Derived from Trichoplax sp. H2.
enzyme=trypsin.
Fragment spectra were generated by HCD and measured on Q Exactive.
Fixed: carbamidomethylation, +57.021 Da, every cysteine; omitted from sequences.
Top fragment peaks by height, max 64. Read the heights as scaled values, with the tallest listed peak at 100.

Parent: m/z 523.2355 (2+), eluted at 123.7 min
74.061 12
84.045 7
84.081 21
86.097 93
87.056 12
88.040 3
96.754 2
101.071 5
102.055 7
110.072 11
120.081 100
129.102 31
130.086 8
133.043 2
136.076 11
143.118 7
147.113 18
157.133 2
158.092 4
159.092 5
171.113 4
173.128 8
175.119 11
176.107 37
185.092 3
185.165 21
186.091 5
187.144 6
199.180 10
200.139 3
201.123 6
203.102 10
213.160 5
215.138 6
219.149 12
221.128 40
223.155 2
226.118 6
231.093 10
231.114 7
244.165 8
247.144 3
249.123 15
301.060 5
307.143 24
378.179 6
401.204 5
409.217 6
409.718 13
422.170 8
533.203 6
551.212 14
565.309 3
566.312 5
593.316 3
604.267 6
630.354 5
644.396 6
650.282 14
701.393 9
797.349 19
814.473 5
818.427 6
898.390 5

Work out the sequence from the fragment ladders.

Converting the precursor at m/z 523.2355 (2+) to neutral mass gives 1044.456 Da.

Here is the y series, read from the C-terminus and starting from water plus a proton (19.018):
y1 147.113: +128.095 = K
y2 307.143: +160.030 = C(+57.02)
y3 422.170: +115.027 = D
y4 551.212: +129.042 = E
y5 650.282: +99.070 = V
y6 797.349: +147.067 = F
y7 898.390: +101.041 = T
From the last y ion to the whole peptide (MH+): 147.07 = F

The peptide assignment is FTFVEDCK, for which the calculated mass is 1044.459 Da.

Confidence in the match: confident
Ions assigned: 74.06: immonium T, 84.05: immonium E-18, 84.08: immonium K-17, 88.04: immonium D, 102.06: immonium E, 120.08: immonium F, 129.10: y1-18, 130.09: y1-17, 133.04: immonium C(cam), 147.11: y1, 221.13: a2, 231.11: b2-18, 249.12: b2, 307.14: y2, 378.18: b3-18, 422.17: y3, 533.20: y4-18, 551.21: y4, 650.28: y5, 797.35: y6, 898.39: y7